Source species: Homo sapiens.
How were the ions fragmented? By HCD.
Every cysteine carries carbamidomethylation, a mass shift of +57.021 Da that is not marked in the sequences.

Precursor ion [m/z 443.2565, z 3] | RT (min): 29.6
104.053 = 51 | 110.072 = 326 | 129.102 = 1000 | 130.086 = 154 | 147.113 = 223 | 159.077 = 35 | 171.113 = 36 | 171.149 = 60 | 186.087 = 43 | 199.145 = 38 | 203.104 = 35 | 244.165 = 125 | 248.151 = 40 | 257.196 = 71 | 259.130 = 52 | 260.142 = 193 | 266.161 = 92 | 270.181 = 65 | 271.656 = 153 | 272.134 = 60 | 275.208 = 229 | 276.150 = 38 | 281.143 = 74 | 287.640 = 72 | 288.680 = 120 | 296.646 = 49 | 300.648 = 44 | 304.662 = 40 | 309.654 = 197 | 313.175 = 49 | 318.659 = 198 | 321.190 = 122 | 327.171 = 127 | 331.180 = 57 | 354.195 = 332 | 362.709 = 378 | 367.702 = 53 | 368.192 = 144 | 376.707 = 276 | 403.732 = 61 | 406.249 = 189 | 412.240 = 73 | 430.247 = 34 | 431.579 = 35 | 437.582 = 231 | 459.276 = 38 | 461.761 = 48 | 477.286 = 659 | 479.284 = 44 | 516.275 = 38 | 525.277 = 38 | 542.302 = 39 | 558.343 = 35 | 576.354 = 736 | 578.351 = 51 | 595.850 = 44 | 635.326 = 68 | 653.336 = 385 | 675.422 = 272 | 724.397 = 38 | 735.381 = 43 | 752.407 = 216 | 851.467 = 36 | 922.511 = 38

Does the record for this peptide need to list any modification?
No modification to report.

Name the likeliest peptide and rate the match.
HKTTGQVVAMKK, confident, 99%

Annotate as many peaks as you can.
104.05 M immonium, 110.07 H immonium, 129.10 y1-H2O, 130.09 y1-NH3, 147.11 y1, 159.08 internal-TG, 171.11 internal-VA, 171.15 internal-VV-CO, 186.09 internal-GQ, 199.15 internal-VV, 203.10 internal-TT, 248.15 b2-H2O, 257.20 y2-H2O, 260.14 internal-MK, 266.16 b2, 270.18 internal-VVA, 275.21 y2, 288.68 y5(2+), 318.66 b6-NH3(2+), 321.19 y9(3+), 327.17 b6(2+), 331.18 internal-AMK, 367.70 b7-H2O(2+), 368.19 b7-NH3(2+), 376.71 b7(2+), 406.25 y3, 430.25 internal-VAMK, 437.58 p-NH3(3+), 459.28 y4-H2O, 461.76 b9(2+), 477.29 y4, 525.28 b5, 576.35 y5, 595.85 y11(2+), 635.33 b6-H2O, 653.34 b6, 675.42 y6, 735.38 b7-NH3, 752.41 b7, 851.47 b8, 922.51 b9